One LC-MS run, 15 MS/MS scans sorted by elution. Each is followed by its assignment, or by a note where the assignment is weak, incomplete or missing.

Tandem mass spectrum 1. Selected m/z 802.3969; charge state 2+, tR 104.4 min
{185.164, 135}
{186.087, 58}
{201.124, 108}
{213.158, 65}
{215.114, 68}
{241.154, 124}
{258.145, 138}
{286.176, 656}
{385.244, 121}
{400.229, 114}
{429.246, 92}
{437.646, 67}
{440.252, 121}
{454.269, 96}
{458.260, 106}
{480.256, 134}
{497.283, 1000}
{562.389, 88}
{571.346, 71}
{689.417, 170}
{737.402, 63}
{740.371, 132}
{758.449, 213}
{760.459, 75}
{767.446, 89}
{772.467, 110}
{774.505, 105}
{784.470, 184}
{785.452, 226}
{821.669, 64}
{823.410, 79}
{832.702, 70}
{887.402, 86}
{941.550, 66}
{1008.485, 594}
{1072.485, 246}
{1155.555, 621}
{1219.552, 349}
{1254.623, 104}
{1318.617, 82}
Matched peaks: y4 = 400.229, y5 +P = 497.283, y7 +NE = 740.371, y8 +M[Oxidation] = 887.402, y10 +GQ = 1072.485, y11 +F = 1219.552, y12 +V = 1318.617, b3 +TAL = 286.176, b4 +V = 385.244, y5-NH3 = 480.256, y8-CH4SO = 823.410, y10-CH4SO = 1008.485, y11-CH4SO = 1155.555, y12-CH4SO = 1254.623, internal LV-CO = 185.164, internal GQ = 186.087, internal LV = 213.158
Best candidate: TALVFGQM[Oxidation]NEPPGAR (prob. 0.99)
Explained intensity: 65%
Bond coverage: 7 of 14
From protein: ATP synthase subunit beta 2 (atpD2, Q8KAC9)
Protein's organism: Chlorobaculum tepidum
Measured neutral mass: 1602.779 Da
Order not shown by the fragments: T1-L3, G6-Q7, N9-E10, P12-R15

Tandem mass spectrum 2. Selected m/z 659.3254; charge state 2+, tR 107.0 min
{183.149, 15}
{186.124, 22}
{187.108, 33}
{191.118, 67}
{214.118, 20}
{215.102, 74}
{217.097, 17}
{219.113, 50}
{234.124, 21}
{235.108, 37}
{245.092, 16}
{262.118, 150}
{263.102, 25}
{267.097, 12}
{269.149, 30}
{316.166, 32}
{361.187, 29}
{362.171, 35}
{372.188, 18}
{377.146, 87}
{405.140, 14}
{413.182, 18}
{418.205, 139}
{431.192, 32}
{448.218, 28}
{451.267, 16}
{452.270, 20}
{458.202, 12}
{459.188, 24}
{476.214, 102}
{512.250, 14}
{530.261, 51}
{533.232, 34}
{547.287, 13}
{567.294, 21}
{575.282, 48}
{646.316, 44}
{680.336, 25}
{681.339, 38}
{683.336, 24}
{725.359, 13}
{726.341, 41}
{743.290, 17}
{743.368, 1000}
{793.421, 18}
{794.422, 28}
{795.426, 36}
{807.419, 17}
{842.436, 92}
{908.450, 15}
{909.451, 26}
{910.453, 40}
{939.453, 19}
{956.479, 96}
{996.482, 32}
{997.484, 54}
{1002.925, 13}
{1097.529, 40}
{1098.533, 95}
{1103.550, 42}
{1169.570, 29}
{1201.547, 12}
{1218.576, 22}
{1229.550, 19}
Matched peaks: y3 +QDR = 418.205, y4 +D = 533.232, y5 +L = 646.316, y6 +P = 743.368, y6^2 = 372.188, y7 +V = 842.436, y8 +N = 956.479, y9 +F = 1103.550, y10 +D = 1218.576, b2 +VD = 215.102, b3 +F = 362.171, b4 +N = 476.214, b5 +V = 575.282, y6-H2O = 725.359, y6-NH3 = 726.341, y8-NH3 = 939.453, y10-NH3 = 1201.547, b4-H2O = 458.202, b4-NH3 = 459.188, a2 = 187.108, a4 = 448.218, a5 = 547.287, internal NV-CO = 186.124, internal NV = 214.118, internal FN-CO = 234.124, internal DF-CO = 235.108, internal FN = 262.118, internal DF = 263.102, internal FNV = 361.187, internal DFN = 377.146
Best candidate: VDFNVPLDQDR (prob. 0.99)
Explained intensity: 70%
Bond coverage: 8 of 10
From protein: Phosphoglycerate kinase (pgk, Q8KAE1)
Protein's organism: Chlorobaculum tepidum
Measured neutral mass: 1316.636 Da
Order not shown by the fragments: Q9-R11
Probable second peptide in the scan: FATSDLNDLYR, 2+, precursor 657.82. Ions: b2 = 219.113, y3 = 451.267, y5 = 680.336, y6 = 793.421, y7 = 908.450

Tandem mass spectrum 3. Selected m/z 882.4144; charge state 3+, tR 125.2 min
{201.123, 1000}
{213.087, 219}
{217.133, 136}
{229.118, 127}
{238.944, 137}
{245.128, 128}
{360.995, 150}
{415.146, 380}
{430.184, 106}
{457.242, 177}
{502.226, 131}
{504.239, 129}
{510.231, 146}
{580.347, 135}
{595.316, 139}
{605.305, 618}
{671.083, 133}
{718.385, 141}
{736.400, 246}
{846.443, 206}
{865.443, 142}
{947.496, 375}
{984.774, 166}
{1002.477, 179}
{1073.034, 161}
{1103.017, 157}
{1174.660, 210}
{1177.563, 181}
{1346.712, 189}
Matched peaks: y5 = 605.305, y6 +L = 718.385, y7 +Q = 846.443, y8 +T = 947.496, y10 +KV = 1174.660, y12 +GD = 1346.712, y19^2 = 1103.017, b2 +DI = 229.118, a2 = 201.123, internal PD = 213.087, internal PDSD = 415.146
Best candidate: DIPDSDVWM[Oxidation]SHGDKVTQLPEGFR (prob. 0.90)
Explained intensity: 57%
Bond coverage: 8 of 22
From protein: GMP synthase [glutamine-hydrolyzing] (guaA, Q8KFZ5)
Protein's organism: Chlorobaculum tepidum
Measured neutral mass: 2644.221 Da
Order not shown by the fragments: D1-I2, P3-D4, S5-H11, G12-D13, K14-V15, P19-R23

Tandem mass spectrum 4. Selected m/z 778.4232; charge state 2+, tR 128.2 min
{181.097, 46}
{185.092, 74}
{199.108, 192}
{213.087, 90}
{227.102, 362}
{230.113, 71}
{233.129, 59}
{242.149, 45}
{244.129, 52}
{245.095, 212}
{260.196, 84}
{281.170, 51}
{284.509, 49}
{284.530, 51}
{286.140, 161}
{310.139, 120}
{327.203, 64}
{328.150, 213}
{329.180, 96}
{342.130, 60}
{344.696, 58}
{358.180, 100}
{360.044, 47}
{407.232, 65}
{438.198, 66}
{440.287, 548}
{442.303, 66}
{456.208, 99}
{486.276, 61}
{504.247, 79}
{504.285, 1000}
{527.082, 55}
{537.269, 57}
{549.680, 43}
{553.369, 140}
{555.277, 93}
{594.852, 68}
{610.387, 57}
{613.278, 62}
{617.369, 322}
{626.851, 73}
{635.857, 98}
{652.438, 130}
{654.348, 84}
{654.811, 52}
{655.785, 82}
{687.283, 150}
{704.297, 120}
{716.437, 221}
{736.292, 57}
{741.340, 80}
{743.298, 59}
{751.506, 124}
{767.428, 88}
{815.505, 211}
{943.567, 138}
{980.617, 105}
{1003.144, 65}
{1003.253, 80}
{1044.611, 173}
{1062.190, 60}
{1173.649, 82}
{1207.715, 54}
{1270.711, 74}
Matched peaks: y2 +LK = 260.196, y3 +M[Oxidation] = 407.232, y4 +P = 504.285, y5 +L = 617.369, y6 +V = 716.437, y7 +V = 815.505, y8 +Q = 943.567, y9 +T = 1044.611, y10 +E = 1173.649, y11 +P = 1270.711, y11^2 = 635.857, b3 +LGD = 286.140, b6 +PET = 613.278, b7 +Q = 741.340, y4-CH4SO = 440.287, y4-H2O = 486.276, y5-CH4SO = 553.369, y6-CH4SO = 652.438, y7-CH4SO = 751.506, y9-CH4SO = 980.617, y11-H2O^2 = 626.851, internal PET-H2O = 310.139, internal QVV = 327.203, internal PET = 328.150, internal TQV = 329.180, internal DPE = 342.130, internal LPM[Oxidation] = 358.180, internal PETQ = 456.208, internal PETQV = 555.277, internal PETQVV = 654.348
Best candidate: LGDPETQVVLPM[Oxidation]LK (prob. 0.99)
Explained intensity: 63%
Bond coverage: 10 of 13
From protein: Phosphoribosylamine--glycine ligase (purD, Q8KBV8)
Protein's organism: Chlorobaculum tepidum
Measured neutral mass: 1554.832 Da
Order not shown by the fragments: L1-D3, L13-K14

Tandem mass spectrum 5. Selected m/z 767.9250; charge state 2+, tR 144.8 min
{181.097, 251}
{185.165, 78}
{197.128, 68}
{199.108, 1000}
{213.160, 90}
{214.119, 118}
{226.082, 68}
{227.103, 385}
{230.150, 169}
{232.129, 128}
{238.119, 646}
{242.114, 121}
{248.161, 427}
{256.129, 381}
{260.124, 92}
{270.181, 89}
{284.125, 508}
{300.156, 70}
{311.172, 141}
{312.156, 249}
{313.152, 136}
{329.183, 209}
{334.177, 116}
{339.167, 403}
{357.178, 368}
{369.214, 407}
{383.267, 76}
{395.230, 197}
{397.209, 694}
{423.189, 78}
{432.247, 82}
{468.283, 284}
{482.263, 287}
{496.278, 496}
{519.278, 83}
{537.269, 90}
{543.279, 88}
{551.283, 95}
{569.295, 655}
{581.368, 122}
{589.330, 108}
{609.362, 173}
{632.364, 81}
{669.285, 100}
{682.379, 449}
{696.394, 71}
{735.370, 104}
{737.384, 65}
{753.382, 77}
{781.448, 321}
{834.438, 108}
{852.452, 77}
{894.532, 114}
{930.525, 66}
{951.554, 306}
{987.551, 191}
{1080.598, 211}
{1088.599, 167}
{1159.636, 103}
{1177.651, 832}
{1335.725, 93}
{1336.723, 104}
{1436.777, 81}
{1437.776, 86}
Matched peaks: y4 = 432.247, y5 +S = 519.278, y6 +L = 632.364, y10 = 930.525, y11 +G = 987.551, y12 +T = 1088.599, b3 +GIY = 334.177
Best candidate: GIYLTGGGALLSGIDK (prob. 0.90)
Explained intensity: 6%
Bond coverage: 7 of 15
From protein: Cell shape-determining protein MreB (mreB-2, Q8KCF2)
Protein's organism: Chlorobaculum tepidum
Measured neutral mass: 1533.835 Da
Order not shown by the fragments: G1-Y3, G7-L10, G13-K16

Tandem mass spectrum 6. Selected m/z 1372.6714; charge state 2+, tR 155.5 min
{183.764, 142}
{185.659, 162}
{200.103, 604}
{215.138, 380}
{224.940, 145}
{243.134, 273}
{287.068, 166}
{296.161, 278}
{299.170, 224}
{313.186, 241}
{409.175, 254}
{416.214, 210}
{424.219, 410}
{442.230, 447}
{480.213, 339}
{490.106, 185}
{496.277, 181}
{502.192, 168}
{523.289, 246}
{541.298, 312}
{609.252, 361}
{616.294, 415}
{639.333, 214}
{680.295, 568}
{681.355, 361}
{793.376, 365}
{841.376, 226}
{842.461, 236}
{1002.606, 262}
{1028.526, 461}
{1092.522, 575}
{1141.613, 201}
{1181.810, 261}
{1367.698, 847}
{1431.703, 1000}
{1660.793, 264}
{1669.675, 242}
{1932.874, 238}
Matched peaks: y3 +M[Oxidation]DK = 409.175, y4 +A = 480.213, y5 +E = 609.252, y6 +A = 680.295, y7 +I = 793.376, y10 +GEL = 1092.522, y13 +PEI = 1431.703, y18 = 1932.874, b2 +EI = 243.134, b4 +AQ = 442.230, b5 +V = 541.298, y4-CH4SO = 416.214, y6-CH4SO = 616.294, y8-CH4SO = 842.461, y10-CH4SO = 1028.526, y11-CH4SO = 1141.613, y13-CH4SO = 1367.698, b3-H2O = 296.161, b4-H2O = 424.219, b5-H2O = 523.289, b7-H2O = 681.355, a2 = 215.138, internal AQ = 200.103, internal AQV = 299.170, internal IAQ = 313.186, internal PEIGEL = 639.333
Best candidate: EIAQVGTISANNDPEIGELIAEAM[Oxidation]DK (prob. 0.90)
Explained intensity: 81%
Bond coverage: 11 of 25
From protein: Chaperonin GroEL (groEL, Q8KF02)
Protein's organism: Chlorobaculum tepidum
Measured neutral mass: 2743.328 Da
Order not shown by the fragments: E1-I2, A3-Q4, G6-I8, S9-D13, P14-I16, G17-L19, M24-K26

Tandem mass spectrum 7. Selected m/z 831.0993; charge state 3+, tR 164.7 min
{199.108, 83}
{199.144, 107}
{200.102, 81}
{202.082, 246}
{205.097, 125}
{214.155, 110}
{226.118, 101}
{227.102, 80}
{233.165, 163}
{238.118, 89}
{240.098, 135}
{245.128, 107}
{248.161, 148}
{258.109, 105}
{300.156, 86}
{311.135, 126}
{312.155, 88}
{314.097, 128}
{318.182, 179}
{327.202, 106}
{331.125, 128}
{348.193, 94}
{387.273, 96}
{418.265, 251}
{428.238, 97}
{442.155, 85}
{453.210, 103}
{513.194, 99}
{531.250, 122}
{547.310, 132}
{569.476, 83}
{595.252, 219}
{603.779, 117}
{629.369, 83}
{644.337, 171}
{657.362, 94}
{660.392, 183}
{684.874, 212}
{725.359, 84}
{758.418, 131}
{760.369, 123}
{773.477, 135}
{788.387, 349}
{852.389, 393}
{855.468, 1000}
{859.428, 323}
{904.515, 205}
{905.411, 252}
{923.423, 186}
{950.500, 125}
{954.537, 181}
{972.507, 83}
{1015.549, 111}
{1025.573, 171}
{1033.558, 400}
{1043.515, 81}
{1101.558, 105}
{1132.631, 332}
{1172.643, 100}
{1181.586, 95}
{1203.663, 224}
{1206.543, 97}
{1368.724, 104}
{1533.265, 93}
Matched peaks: y3 +IVR = 387.273, y6 +QQD = 758.418, y7 +P = 855.468, y7^2 = 428.238, y8 +V = 954.537, y9 +A = 1025.573, y10 +F = 1172.643, b7 = 905.411, b7^2 = 453.210, b10 +PFG = 1206.543, b10^2 = 603.779, b13-H2O^2 = 760.369, internal FGL = 318.182
Best candidate: QDLRDNYPFGLFAVPQQDIVR (prob. 0.90)
Explained intensity: 26%
Bond coverage: 8 of 20
From protein: Phenylacetate-coenzyme A ligase (paaK, Q8KG56)
Protein's organism: Chlorobaculum tepidum
Measured neutral mass: 2490.276 Da
Order not shown by the fragments: Q1-Y7, P8-G10, Q16-D18, I19-R21
Probable second peptide in the scan: SNEQAVEMILEGITK, 2+, precursor 831.42. Ions: b2 = 202.082, y2 = 248.161, b3 = 331.125, y4 = 418.265, y5 = 547.310, y6 = 660.392, y7 = 773.477, y8 = 904.515, y9 = 1033.558, y10 = 1132.631, y11 = 1203.663

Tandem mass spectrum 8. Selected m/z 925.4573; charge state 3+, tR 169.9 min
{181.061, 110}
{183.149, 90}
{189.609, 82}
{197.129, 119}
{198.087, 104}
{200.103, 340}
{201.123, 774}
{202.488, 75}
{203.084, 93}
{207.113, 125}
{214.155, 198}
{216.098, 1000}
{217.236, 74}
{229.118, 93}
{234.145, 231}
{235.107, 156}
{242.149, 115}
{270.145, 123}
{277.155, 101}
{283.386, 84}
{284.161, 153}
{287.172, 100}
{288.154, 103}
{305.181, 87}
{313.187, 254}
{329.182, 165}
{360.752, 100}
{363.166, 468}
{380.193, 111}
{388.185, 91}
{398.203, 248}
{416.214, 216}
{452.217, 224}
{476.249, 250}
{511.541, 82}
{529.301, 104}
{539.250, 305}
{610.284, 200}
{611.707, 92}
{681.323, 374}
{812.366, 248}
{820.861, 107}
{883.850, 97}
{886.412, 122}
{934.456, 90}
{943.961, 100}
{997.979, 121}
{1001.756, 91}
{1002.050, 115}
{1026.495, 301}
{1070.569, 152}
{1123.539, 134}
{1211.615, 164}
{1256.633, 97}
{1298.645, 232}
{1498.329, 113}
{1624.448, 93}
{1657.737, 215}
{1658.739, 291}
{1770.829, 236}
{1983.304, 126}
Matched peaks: y2 +SK = 234.145, y4 +SM = 452.217, y5 +S = 539.250, y6 +A = 610.284, y7 +A = 681.323, y8 +M = 812.366, y10 +TL = 1026.495, y12 +GK = 1211.615, y13 +S = 1298.645, y16 +DDE = 1657.737, y17 +I = 1770.829, y21^2 = 1123.539, b2 +SL = 201.123, b3 +S = 288.154, b4 +Q = 416.214, b5 +I = 529.301, y16-NH3^2 = 820.861, y19-NH3^2 = 997.979, b3-H2O = 270.145, b4-H2O = 398.203, internal SQ-H2O = 198.087, internal AQ = 200.103, internal MA = 203.084, internal YA-CO = 207.113, internal QI-CO = 214.155, internal SQ = 216.098, internal ID = 229.118, internal YA = 235.107, internal QI = 242.149, internal IY = 277.155, internal GKT = 287.172, internal AQL = 313.187, internal LSQ = 329.182, internal YAQ = 363.166, internal QIYA = 476.249, y16 M+1 = 1658.739
Best candidate: SLSQIYAQLIDDESGKTLMAASSMSK (prob. 0.99)
Explained intensity: 77%
Bond coverage: 15 of 25
From protein: Large ribosomal subunit protein uL18 (rplR, Q8KAI7)
Protein's organism: Chlorobaculum tepidum
Measured neutral mass: 2773.350 Da
Order not shown by the fragments: S1-L2, Y6-L9, D11-E13, G15-K16, T17-L18, S23-M24, S25-K26

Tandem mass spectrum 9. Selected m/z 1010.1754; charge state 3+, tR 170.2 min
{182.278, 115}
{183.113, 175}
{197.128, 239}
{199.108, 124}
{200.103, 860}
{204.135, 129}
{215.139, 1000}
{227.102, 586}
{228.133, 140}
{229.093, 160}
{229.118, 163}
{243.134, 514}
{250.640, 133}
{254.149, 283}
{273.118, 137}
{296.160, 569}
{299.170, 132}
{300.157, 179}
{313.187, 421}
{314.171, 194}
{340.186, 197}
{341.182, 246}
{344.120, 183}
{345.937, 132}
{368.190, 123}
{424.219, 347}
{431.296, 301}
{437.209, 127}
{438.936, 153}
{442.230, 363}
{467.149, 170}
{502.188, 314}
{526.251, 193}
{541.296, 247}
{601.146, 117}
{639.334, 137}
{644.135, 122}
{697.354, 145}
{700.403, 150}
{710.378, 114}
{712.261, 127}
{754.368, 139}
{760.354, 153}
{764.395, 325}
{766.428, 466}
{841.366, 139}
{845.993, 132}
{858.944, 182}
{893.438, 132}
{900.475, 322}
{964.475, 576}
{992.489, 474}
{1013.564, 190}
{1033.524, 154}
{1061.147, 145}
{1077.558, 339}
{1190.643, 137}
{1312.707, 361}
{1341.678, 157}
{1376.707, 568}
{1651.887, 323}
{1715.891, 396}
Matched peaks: y2 +GK = 204.135, y4 +KV = 431.296, y7 +AM[Oxidation]D = 764.395, y8 +E = 893.438, y9 +A = 964.475, y10 +I = 1077.558, y11 +L = 1190.643, y13 +GE = 1376.707, y16 +PEI = 1715.891, b2 +EI = 243.134, b3 +A = 314.171, b4 +Q = 442.230, b5 +V = 541.296, y7-CH4SO = 700.403, y9-CH4SO = 900.475, y10-CH4SO = 1013.564, y13-CH4SO = 1312.707, y16-CH4SO = 1651.887, b3-H2O = 296.160, b4-H2O = 424.219, a2 = 215.139, internal SAN = 273.118, internal AQV = 299.170, internal EIG = 300.157, internal IAQ = 313.187, internal PEI = 340.186, internal NND = 344.120, internal PEIGE = 526.251, internal PEIGEL = 639.334
Best candidate: EIAQVGTISANNDPEIGELIAEAM[Oxidation]DKVGK (prob. 0.90)
Explained intensity: 56%
Bond coverage: 13 of 28
From protein: Chaperonin GroEL (groEL, Q8KF02)
Protein's organism: Chlorobaculum tepidum
Measured neutral mass: 3027.504 Da
Order not shown by the fragments: E1-I2, G6-D13, P14-I16, G17-E18, A23-D25, K26-V27, G28-K29

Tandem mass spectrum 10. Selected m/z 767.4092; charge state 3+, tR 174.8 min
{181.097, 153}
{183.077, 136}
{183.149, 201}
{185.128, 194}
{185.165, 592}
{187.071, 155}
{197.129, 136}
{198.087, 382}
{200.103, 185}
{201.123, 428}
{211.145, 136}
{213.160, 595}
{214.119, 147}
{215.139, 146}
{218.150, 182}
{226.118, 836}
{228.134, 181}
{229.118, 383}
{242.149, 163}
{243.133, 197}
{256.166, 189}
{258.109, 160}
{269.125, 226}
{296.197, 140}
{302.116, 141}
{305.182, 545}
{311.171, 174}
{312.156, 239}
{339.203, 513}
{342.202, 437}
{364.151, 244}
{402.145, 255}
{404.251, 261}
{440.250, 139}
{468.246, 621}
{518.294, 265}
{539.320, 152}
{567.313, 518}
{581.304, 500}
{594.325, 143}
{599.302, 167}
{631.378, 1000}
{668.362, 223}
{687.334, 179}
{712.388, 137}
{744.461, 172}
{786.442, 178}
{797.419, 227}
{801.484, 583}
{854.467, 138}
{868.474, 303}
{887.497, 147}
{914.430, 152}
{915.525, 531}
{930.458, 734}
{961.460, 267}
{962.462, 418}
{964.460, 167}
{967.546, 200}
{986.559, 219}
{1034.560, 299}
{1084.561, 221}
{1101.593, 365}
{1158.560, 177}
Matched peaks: y2 +AK = 218.150, y3 +S = 305.182, y4 +V = 404.251, y5 +N = 518.294, y6 +L = 631.378, y7 +I = 744.461, y8 +G = 801.484, y9 +N = 915.525, y10 +A = 986.559, y11 +D = 1101.593, y2-NH3 = 201.123, y11-NH3 = 1084.561, internal PQI = 339.203, internal IEV = 342.202, internal TFD = 364.151, internal PQIE = 468.246, internal PQIEV = 567.313, internal PQIEVT = 668.362
Best candidate: GVPQIEVTFDIDANGILNVSAK (prob. 0.90)
Explained intensity: 39%
Bond coverage: 10 of 21
From protein: Chaperone protein DnaK (dnaK, Q8KEP3)
Protein's organism: Chlorobaculum tepidum
Measured neutral mass: 2299.206 Da
Order not shown by the fragments: G1-I11, A21-K22

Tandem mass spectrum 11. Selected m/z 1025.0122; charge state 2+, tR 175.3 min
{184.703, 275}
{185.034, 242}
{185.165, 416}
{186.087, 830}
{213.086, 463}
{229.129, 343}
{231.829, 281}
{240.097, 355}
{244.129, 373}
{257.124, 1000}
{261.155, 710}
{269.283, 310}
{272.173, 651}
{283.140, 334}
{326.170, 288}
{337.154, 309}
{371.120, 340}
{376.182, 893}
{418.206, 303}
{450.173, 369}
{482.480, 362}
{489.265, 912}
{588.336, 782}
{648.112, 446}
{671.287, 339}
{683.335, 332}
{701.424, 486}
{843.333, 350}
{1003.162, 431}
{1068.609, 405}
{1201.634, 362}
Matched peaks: y3 +GGK = 261.155, y4 +D = 376.182, y5 +L = 489.265, y6 +V = 588.336, y7 +L = 701.424, y11 = 1201.634, b2 +NA = 186.087, b3 +A = 257.124, y3-NH3 = 244.129, b3-NH3 = 240.097, a3 = 229.129
Best candidate: NAAATQFGSGWAWLVLDGGK (prob. 0.90)
Explained intensity: 49%
Bond coverage: 8 of 19
From protein: Superoxide dismutase (sodB, Q8KD44)
Protein's organism: Chlorobaculum tepidum
Measured neutral mass: 2048.010 Da
Order not shown by the fragments: N1-A2, A4-S9, G10-W13, G18-K20

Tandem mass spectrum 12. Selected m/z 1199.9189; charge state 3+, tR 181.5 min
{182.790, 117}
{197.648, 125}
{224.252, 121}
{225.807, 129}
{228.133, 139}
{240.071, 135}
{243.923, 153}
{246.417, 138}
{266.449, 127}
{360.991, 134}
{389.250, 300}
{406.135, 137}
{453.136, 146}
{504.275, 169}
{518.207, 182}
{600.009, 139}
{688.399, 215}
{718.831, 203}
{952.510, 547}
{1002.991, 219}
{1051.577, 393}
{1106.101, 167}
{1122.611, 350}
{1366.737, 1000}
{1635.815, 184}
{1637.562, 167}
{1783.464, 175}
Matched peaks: y3 +TIR = 389.250, y4 +D = 504.275, y6 +AI = 688.399, y8 +TY = 952.510, y9 +V = 1051.577, y10 +A = 1122.611, y12 +PF = 1366.737, y15 +PGD = 1635.815, b5 = 518.207
Best candidate: TTADEVLAM[Oxidation]NPDGIFLSNGPGDPFAVTYAIDTIR (prob. 0.90)
Explained intensity: 56%
Bond coverage: 9 of 33
From protein: Carbamoyl phosphate synthase small chain (carA, Q8KGA2)
Protein's organism: Chlorobaculum tepidum
Measured neutral mass: 3596.735 Da
Order not shown by the fragments: T1-E5, V6-G19, P20-D22, P23-F24, T27-Y28, A29-I30, T32-R34

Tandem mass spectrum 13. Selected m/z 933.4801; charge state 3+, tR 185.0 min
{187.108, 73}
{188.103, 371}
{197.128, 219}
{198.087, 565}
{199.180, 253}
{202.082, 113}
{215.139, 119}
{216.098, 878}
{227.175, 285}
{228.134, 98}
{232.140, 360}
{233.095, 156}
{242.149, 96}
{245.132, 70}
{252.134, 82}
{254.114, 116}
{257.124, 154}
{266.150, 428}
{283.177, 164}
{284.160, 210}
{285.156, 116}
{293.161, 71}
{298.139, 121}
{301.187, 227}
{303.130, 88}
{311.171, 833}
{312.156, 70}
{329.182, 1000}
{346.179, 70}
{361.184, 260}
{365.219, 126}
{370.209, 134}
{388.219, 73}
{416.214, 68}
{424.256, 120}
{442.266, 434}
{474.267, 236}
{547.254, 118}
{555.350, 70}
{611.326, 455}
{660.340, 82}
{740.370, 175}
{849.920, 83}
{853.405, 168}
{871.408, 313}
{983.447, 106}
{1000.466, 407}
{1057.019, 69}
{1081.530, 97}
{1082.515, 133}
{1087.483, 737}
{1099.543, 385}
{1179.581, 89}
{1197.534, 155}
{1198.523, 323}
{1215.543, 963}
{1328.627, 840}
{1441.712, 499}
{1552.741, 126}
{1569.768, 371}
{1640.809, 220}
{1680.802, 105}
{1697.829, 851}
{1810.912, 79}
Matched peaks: y2 +GR = 232.140, y3 +E = 361.184, y4 +L = 474.267, y5 +H = 611.326, y6 +E = 740.370, y7 +M = 871.408, y9 +SE = 1087.483, y10 +Q = 1215.543, y11 +I = 1328.627, y12 +L = 1441.712, y13 +Q = 1569.768, y14 +A = 1640.809, y15 +G = 1697.829, y16 +I = 1810.912, y19^2 +TSN = 1057.019, b2 +NT = 216.098, b3 +I = 329.182, b4 +I = 442.266, b5 +I = 555.350, y7-H2O = 853.405, y10-H2O = 1197.534, y10-NH3 = 1198.523, y13-NH3 = 1552.741, y15-NH3 = 1680.802, b2-H2O = 198.087, b3-H2O = 311.171, b3-NH3 = 312.156, b4-H2O = 424.256, a2 = 188.103, a3 = 301.187, internal TI-H2O = 197.128, internal II-CO = 199.180, internal SN = 202.082, internal TI = 215.139, internal II = 227.175, internal NI = 228.134, internal MT = 233.095, internal QL = 242.149, internal IM = 245.132, internal GAQ = 257.124, internal NIG = 285.156, internal TSN = 303.130, internal IMT = 346.179, internal IGAQ = 370.209, internal TSNI = 416.214
Best candidate: NTIIIMTSNIGAQLIQSEMEHLEGR (prob. 0.99)
Explained intensity: 82%
Bond coverage: 19 of 24
From protein: Probable chaperone protein ClpB 1 (clpB1, Q8KG79)
Protein's organism: Chlorobaculum tepidum
Measured neutral mass: 2797.418 Da
Order not shown by the fragments: N1-T2, T7-N9, S17-E18, G24-R25

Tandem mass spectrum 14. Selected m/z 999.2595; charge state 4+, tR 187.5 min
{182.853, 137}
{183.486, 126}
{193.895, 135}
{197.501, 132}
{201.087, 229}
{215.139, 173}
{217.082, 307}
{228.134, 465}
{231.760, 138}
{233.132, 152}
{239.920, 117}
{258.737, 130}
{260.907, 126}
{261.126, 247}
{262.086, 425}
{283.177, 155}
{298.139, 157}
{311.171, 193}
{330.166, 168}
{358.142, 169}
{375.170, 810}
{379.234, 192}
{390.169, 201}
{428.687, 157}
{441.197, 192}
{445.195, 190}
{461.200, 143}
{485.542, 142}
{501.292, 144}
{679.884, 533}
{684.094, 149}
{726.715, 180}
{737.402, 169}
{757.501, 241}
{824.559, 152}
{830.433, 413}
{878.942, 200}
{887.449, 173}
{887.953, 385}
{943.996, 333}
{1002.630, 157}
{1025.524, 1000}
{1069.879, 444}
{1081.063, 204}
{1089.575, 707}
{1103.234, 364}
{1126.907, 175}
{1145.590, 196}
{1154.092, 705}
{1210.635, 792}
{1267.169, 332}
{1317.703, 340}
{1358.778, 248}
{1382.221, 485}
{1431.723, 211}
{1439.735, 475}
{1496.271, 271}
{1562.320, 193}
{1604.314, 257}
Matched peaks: y6 = 757.501, y11 = 1358.778, y11^2 = 679.884, y12^2 +D = 737.402, y14^2 +GE = 830.433, y15^2 +N = 887.449, y16^2 +L = 943.996, y17^2 +Y = 1025.524, y18^2 +K = 1089.575, y18^3 = 726.715, y19^2 +E = 1154.092, y20^2 +L = 1210.635, y21^2 +L = 1267.169, y22^2 +T = 1317.703, y23^2 +E = 1382.221, y24^2 +D = 1439.735, y25^2 +L = 1496.271, y27^2 +SE = 1604.314, y27^3 = 1069.879, b2 +IN = 228.134, b3 +M[Oxidation] = 375.170, y15-NH3^2 = 878.942, y18-NH3^2 = 1081.063, y19-NH3^2 = 1145.590, b3-CH4SO = 311.171, b3-NH3 = 358.142, internal EA = 201.087, internal TL = 215.139, internal SE = 217.082, internal M[Oxidation]L-CO = 233.132, internal M[Oxidation]L = 261.126, internal NM[Oxidation] = 262.086, internal SEL = 330.166, internal M[Oxidation]LE = 390.169, internal SELD = 445.195
Best candidate: INM[Oxidation]LEAVSELDETLLEKYLNGEDITEEEIRTVLR (prob. 0.99)
Explained intensity: 75%
Bond coverage: 18 of 33
From protein: Elongation factor G (fusA-1, Q8KAG9)
Protein's organism: Chlorobaculum tepidum
Measured neutral mass: 3993.009 Da
Order not shown by the fragments: I1-N2, L4-V7, S8-E9, G21-E22, I24-E28, I29-R34

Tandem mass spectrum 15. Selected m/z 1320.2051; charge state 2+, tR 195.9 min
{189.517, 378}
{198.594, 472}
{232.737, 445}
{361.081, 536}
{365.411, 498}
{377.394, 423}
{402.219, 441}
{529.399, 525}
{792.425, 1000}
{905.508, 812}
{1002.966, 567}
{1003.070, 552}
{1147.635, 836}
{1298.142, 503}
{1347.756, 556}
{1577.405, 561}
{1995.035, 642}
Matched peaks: y8 = 792.425, y9 +L = 905.508, y11 +LE = 1147.635, y13 +SI = 1347.756, y20 = 1995.035
Best candidate: VAVFDLGGGTFDISILELGGGVFEVK (prob. 0.60)
Measured neutral mass: 2638.396 Da

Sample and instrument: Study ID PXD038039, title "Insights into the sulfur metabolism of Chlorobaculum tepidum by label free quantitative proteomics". Sample species: Chlorobaculum tepidum TLS. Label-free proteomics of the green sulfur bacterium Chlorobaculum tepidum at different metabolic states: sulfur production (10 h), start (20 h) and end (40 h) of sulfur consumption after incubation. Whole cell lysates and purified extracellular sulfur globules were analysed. The proteins were cleaved with trypsin. Ion dissociation was performed by HCD.